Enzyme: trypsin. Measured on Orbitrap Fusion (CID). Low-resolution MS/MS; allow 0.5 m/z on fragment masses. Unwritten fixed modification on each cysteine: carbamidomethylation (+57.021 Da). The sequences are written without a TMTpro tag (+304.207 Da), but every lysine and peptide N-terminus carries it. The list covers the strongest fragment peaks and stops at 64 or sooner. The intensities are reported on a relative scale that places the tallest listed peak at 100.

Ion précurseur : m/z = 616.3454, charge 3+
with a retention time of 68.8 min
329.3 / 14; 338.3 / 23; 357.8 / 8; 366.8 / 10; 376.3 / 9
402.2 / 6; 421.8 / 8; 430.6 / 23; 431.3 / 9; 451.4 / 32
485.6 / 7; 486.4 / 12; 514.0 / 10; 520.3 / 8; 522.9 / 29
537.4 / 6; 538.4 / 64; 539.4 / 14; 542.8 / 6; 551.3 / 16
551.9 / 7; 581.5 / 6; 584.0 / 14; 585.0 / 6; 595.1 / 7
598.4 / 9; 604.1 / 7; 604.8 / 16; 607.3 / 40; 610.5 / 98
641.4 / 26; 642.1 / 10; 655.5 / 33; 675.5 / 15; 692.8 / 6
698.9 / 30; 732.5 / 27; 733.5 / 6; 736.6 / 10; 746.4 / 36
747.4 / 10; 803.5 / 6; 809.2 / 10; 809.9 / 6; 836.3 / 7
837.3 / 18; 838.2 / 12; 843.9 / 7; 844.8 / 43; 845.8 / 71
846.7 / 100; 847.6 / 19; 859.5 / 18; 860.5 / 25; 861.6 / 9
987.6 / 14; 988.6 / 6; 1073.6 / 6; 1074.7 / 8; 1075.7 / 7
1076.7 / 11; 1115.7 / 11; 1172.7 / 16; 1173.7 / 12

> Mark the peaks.
451.4 y1 +K, 538.4 y2 +S, 675.5 y3 +H, 338.3 y3++, 732.5 y4 +G, 366.8 y4++, 803.5 y5 +A, 860.5 y6 +G, 551.3 y8++ +LQ, 692.8 y11++ +GPE, 736.6 y12++ +S, 376.3 b1 +A, 520.3 b3 +SG, 746.4 b5 +PE, 859.5 b6 +L, 987.6 b7 +Q, 522.9 b8++ +G, 1115.7 b9 +A, 1172.7 b10 +G, 655.5 b11++ +H, 698.9 b12++ +S, 514.0 b8-H2O++, 430.6 b6++ or y6++, 610.5 precursor-H2O+++, 539.4 y2 13C, 733.5 y4 13C, 747.4 b5 13C, 861.6 y6 13C, 1173.7 b10 13C

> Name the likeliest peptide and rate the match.
ASGPELQGAGHSK
Assignment confidence: near certain
Other candidates: -